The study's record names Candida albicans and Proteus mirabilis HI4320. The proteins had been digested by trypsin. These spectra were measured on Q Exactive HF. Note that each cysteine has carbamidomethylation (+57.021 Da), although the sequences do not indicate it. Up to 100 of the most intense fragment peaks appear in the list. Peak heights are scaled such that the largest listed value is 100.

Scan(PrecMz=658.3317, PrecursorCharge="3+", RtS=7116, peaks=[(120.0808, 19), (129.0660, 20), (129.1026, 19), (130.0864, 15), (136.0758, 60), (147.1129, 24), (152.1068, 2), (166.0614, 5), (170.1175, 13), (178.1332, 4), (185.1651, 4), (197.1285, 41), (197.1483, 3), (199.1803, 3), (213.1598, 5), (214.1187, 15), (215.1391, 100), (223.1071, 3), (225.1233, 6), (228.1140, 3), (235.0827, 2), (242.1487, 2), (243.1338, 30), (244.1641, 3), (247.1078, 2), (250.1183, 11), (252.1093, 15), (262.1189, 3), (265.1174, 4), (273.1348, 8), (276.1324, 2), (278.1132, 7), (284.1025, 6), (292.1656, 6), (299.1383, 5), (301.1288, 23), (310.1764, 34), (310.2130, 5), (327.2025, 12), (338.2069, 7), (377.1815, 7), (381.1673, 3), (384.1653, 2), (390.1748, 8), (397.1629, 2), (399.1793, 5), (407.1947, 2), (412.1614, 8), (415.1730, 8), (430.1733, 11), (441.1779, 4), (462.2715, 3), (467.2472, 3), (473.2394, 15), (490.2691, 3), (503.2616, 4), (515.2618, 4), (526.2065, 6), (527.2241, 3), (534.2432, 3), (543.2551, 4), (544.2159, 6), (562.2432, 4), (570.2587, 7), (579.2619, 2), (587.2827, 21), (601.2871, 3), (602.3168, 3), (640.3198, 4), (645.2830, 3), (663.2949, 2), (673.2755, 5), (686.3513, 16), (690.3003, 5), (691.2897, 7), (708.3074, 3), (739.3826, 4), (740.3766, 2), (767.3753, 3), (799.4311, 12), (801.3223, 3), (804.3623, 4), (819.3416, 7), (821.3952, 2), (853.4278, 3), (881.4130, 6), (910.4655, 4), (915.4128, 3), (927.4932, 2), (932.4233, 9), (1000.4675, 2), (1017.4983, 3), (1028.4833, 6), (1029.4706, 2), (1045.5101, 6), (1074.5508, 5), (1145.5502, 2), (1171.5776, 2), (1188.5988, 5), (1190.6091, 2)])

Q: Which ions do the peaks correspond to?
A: 215.1391 a2, 136.0758 immonium Y, 310.1764 y2, 243.1338 b2, 147.1129 y1, 301.1288 internal YH, 587.2827 y4, 129.1026 y1-H2O, 120.0808 immonium F, 686.3513 y5, 252.1093 internal HN, 130.0864 y1-NH3, 473.2394 y3, 214.1187 internal VN, 799.4311 y6, 327.2025 internal LVN, 430.1733 internal EYH, 250.1183 internal NY-CO, 273.1348 internal YH-CO, 415.1730 internal YHN, 390.1748 internal NFQ, 412.1614 internal EYH-H2O, 338.2069 b3-H2O, 278.1132 internal NY, 377.1815 internal VNY, 570.2587 y4-NH3, 1028.4833 b8-H2O, 544.2159 internal EYHN, 225.1233 b2-H2O, 881.4130 b7-H2O, 292.1656 y2-H2O, 1188.5988 y9, 399.1793 internal HNF, 213.1598 internal LV, 503.2616 internal NFQL, 910.4655 y7-NH3, 441.1779 internal NYY, 543.2551 internal IEYH, 185.1651 internal LV-CO, 562.2432 internal YHNF, 262.1189 internal NF, 467.2472 b4-H2O, 490.2691 internal LVNY, 767.3753 b6-H2O, 276.1324 internal FQ, 1029.4706 b8-NH3, 927.4932 y7, 242.1487 internal QL, 579.2619 b9-NH3++, 1171.5776 y9-NH3

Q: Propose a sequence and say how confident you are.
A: EIIEYHNFQLVNYYK 99%

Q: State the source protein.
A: Adenylosuccinate synthetase (purA, B4F271, Proteus mirabilis), residues 164 to 178.

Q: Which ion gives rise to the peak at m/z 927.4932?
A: The m/z 927.4932 peak is y7, meaning the last 7 residues (QLVNYYK), charge 1+.